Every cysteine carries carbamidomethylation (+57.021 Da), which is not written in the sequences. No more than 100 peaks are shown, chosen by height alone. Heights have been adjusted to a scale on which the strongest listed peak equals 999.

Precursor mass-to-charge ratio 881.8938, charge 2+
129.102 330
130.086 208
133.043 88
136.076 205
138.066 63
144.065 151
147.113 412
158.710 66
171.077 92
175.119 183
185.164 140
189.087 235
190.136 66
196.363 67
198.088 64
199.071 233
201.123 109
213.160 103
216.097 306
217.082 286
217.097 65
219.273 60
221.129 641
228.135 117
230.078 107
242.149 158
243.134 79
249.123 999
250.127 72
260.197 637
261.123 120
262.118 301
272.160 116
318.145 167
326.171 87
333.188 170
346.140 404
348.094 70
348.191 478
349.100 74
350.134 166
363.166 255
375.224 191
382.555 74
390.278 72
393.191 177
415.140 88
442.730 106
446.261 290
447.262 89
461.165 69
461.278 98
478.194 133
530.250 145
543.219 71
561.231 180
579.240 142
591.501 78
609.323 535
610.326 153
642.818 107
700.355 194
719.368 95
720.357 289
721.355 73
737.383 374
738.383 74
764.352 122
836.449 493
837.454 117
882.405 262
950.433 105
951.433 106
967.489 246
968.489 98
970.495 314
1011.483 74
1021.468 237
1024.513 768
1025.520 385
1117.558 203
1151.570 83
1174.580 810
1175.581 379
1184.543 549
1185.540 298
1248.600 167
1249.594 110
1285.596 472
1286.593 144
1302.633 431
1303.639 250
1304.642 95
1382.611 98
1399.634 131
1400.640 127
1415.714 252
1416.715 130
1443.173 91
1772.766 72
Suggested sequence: DTFNTCGMVQYADIK
Est. probability: 0.99
Chemical formula: C75H115N19O26S2
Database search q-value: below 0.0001
From protein: RRM domain-containing protein (hnrnpm, A0A8C4EA80)
Protein's organism: Dicentrarchus labrax
Measured neutral mass: 1761.773 Da
Residues the ladder does not order: D1-T2
Fragment ions: 129.102 [y1-H2O+]; 130.086 [y1-NH3+]; 133.043 [imm C(cam)]; 136.076 [imm Y]; 147.113 [y1+]; 189.087 [a2+]; 198.088 [int(NT-H2O)]; 199.071 [b2-H2O+]; 216.097 [int(NT)]; 217.082 [b2+]; 221.129 [int(TF-CO)]; 228.135 [int(VQ)]; 249.123 [int(TF)]; 250.127 [int(TF) M+1]; 260.197 [y2+]; 262.118 [int(FN)]; 346.140 [b3-H2O+]; 349.100 [int(CGM)]; 350.134 [int(YAD)]; 363.166 [int(TFN)]; 375.224 [y3+]; 446.261 [y4+]; 447.262 [y4+ M+1]; 461.165 [b4-NH3+]; 478.194 [b4+]; 561.231 [b5-H2O+]; 579.240 [b5+]; 609.323 [y5+]; 610.326 [y5+ M+1]; 719.368 [y6-H2O+]; 720.357 [y6-NH3+]; 721.355 [y6-NH3+ M+1]; 737.383 [y6+]; 738.383 [y6+ M+1]; 836.449 [y7+]; 837.454 [y7+ M+1]; 967.489 [y8+]; 968.489 [y8+ M+1]; 1024.513 [y9+]; 1025.520 [y9+ M+1]; 1184.543 [y10+]; 1185.540 [y10+ M+1]; 1285.596 [y11+]; 1286.593 [y11+ M+1]; 1382.611 [y12-NH3+]; 1399.634 [y12+]; 1400.640 [y12+ M+1]

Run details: Sampled organism(s): Dicentrarchus labrax. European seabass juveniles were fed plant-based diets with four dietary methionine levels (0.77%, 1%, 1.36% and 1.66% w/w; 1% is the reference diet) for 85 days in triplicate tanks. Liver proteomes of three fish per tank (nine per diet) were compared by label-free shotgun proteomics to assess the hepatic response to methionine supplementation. The sample: material: liver; time: 85 days of feeding. Proteolysis: trypsin. Tandem mass spectra were obtained on Q Exactive.